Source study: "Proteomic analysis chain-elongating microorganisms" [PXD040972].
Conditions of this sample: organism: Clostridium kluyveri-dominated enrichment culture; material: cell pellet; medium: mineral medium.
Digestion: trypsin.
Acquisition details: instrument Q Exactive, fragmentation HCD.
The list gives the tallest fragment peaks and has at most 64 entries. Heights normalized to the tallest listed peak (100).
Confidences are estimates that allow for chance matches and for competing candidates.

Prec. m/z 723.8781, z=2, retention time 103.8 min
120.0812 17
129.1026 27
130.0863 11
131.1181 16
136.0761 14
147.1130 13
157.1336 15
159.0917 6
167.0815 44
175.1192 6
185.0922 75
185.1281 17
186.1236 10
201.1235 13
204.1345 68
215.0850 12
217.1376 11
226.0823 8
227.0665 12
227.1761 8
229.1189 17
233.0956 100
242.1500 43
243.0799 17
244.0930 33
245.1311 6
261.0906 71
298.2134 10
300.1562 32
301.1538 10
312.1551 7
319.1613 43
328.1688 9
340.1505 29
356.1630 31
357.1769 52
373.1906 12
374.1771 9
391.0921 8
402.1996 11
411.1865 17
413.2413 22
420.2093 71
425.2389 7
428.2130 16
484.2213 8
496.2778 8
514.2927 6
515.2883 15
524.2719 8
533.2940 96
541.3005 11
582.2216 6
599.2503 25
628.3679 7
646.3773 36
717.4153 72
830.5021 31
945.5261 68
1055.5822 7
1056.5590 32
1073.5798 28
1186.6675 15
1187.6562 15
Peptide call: EMLQDIAILTDGK
Est. probability: 99%
Lower-ranked matches: -
Formula: C62H107N15O22S
Error: -1.3 ppm
Share of listed intensity explained: 78%
Backbone bonds with an ion: 11 of 12
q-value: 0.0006
Order not fixed by the main ion series: E1-M2
Interpreted peaks: 147.1130: y1, 204.1345: y2, 319.1613: y3, 420.2093: y4, 533.2940: y5, 646.3773: y6, 717.4153: y7, 830.5021: y8, 945.5261: y9, 1073.5798: y10, 1186.6675: y11, 261.0906: b2, 374.1771: b3, 129.1026: y1-H2O, 130.0863: y1-NH3, 186.1236: y2-H2O, 301.1538: y3-H2O, 402.1996: y4-H2O, 515.2883: y5-H2O, 628.3679: y6-H2O, 1055.5822: y10-H2O, 1056.5590: y10-NH3, 243.0799: b2-H2O, 356.1630: b3-H2O, 484.2213: b4-H2O, 599.2503: b5-H2O, 233.0956: a2, 157.1336: internal IA-CO, 185.1281: internal IA, 201.1235: internal DI-CO, 217.1376: internal ML-CO, 227.1761: internal IL, 229.1189: internal DI, 242.1500: internal LQ, 244.0930: internal QD, 245.1311: internal ML, 298.2134: internal IAI, 300.1562: internal DIA, 357.1769: internal LQD, 373.1906: internal MLQ, 413.2413: internal DIAI, 428.2130: internal QDIA